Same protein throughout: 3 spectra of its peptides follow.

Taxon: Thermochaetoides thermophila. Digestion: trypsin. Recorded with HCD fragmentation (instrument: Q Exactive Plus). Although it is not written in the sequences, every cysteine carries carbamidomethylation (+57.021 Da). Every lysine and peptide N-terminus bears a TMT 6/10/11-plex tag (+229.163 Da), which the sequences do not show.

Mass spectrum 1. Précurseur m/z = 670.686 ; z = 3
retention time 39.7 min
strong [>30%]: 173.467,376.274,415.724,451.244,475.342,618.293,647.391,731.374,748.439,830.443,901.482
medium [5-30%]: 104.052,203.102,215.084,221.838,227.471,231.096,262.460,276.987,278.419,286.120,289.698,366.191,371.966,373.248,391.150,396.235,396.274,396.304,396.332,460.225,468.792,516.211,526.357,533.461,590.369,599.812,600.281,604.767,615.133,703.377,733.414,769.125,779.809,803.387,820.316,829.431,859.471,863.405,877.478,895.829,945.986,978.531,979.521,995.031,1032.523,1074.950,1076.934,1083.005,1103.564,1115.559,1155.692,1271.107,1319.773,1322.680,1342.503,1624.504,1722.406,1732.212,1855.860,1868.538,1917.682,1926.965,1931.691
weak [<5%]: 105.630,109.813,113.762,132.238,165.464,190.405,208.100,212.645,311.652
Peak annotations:
- M immonium, 104.052
- int. TE-CO, 203.102
- int. TE, 231.096
- y(1), 376.274
- b(2), 460.225
- y(2), 475.342
- y(3), 590.369
- b(4)-H2O, 600.281
- b(4), 618.293
- y(4), 647.391
- a(5), 703.377
- b(5), 731.374
- y(5), 748.439
- b(6), 830.443
- y(6)-H2O, 859.471
- y(6), 877.478
- b(7), 901.482
- y(7), 978.531
- b(8), 1032.523
- b(9)-H2O, 1115.559
Top candidate: DDGTIVAMTETGDVK
Confidence: almost certain
Competing matches: none in contention

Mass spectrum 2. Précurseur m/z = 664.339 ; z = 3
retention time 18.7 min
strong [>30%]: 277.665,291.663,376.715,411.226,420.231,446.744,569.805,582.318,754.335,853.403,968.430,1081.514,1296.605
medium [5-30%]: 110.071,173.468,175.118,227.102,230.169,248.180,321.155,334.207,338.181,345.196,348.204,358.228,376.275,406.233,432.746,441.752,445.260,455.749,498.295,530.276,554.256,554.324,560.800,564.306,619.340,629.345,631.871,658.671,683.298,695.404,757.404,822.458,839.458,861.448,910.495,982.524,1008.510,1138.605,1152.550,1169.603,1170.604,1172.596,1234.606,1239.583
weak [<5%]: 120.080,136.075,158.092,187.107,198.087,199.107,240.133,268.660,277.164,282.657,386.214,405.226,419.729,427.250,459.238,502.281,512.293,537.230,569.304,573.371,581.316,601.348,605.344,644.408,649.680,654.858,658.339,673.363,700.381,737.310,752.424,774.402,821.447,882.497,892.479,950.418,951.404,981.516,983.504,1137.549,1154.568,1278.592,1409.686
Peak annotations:
- H immonium, 110.071
- Y immonium, 136.075
- y(1)-NH3, 158.092
- y(1), 175.118
- whole tag, 230.169
- b(3)-H2O(2+), 282.657
- b(3)(2+), 291.663
- y(2)-NH3, 321.155
- y(2), 338.181
- b(4)(2+), 348.204
- b(1), 358.228
- b(5)(2+), 376.715
- b(6)-H2O(2+), 411.226
- b(6)(2+), 420.231
- b(2)-H2O, 427.250
- b(2), 445.260
- b(7)-H2O(2+), 446.744
- b(7)(2+), 455.749
- b(8)(2+), 512.293
- y(4)-NH3, 537.230
- y(4), 554.256
- a(3), 554.324
- b(9)-H2O(2+), 560.800
- b(3)-H2O, 564.306
- b(9)(2+), 569.805
- b(3), 582.318
- b(10)(2+), 619.340
- b(11)(2+), 654.858
- precursor-H2O(3+), 658.339
- precursor-H2O(3+) iso1, 658.671
- y(5), 683.298
- b(4), 695.404
- y(6)-NH3, 737.310
- b(5), 752.424
- y(6), 754.335
- b(6)-H2O, 821.447
- b(6), 839.458
- y(7), 853.403
- a(7), 882.497
- b(7)-H2O, 892.479
- b(7), 910.495
- y(8)-H2O, 950.418
- y(8)-NH3, 951.404
- y(8), 968.430
- y(9), 1081.514
- b(9), 1138.605
- y(10), 1152.550
- y(11), 1239.583
- y(12)-H2O, 1278.592
- y(12), 1296.605
- y(13), 1409.686
Top candidate: QSHIGSAIDVAESEYR
Confidence: almost certain
Competing matches: none in contention

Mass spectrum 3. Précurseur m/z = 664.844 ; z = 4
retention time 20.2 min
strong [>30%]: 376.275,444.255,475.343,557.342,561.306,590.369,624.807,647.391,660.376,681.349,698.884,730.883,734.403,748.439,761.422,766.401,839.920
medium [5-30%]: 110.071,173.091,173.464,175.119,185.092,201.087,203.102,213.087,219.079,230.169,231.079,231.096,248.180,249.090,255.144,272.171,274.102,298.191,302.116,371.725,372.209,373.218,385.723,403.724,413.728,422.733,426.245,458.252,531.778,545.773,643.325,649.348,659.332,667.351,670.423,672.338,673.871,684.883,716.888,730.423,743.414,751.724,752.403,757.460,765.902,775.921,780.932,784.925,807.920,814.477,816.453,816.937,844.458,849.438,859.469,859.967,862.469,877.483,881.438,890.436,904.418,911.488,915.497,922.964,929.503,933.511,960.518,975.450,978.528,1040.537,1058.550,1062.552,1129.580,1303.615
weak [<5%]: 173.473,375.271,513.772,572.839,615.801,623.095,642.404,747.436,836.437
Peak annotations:
- int. TE-CO, 203.102
- int. TE-H2O, 213.087
- int. AM[Oxidation], 219.079
- whole tag, 230.169
- int. M[Oxidation]T-H2O, 231.079
- int. TE, 231.096
- int. M[Oxidation]T, 249.090
- int. DGT, 274.102
- y(1), 376.275
- y(2), 475.343
- b(7)(2+), 545.773
- b(3), 557.342
- y(3), 590.369
- b(9)-H2O(2+), 615.801
- b(9)(2+), 624.807
- y(4), 647.391
- b(10)-H2O(2+), 672.338
- b(10)(2+), 681.349
- y(5)-H2O, 730.423
- b(11)(2+), 730.883
- y(5), 748.439
- b(12)(2+), 766.401
- b(13)(2+), 839.920
- y(6)-H2O, 859.469
- y(6), 877.483
- b(14)-H2O(2+), 881.438
- b(14)(2+), 890.436
- y(7)-H2O, 960.518
- y(7), 978.528
Top candidate: VLDM[Oxidation]RDDGTIVAM[Oxidation]TETGDVK
Confidence: almost certain
Competing matches: none in contention
Probable second peptide in the scan: TTEVTTAEDGSLIATPR, charge 3, m/z 664.35; its peaks: y(1) 175.119, y(2) 272.171, y(3) 373.218, y(4) 444.255, b(3) 561.306, b(4) 660.376, y(6) 670.423, y(7) 757.460, b(5) 761.422, y(8) 814.477, b(6) 862.469, y(9) 929.503, b(7) 933.511, y(10) 1058.550, b(8) 1062.552, y(11) 1129.580

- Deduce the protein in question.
  Putative woronin body protein (CTHT_0014000, G0S1L2, Chaetomium thermophilum).

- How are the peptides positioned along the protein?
  QSHIGSAIDVAESEYR (195-210), VLDMRDDGTIVAMTETGDVK (458-477), DDGTIVAMTETGDVK (463-477).

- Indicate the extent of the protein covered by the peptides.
  Covered: 36 of 527 residues = 7%.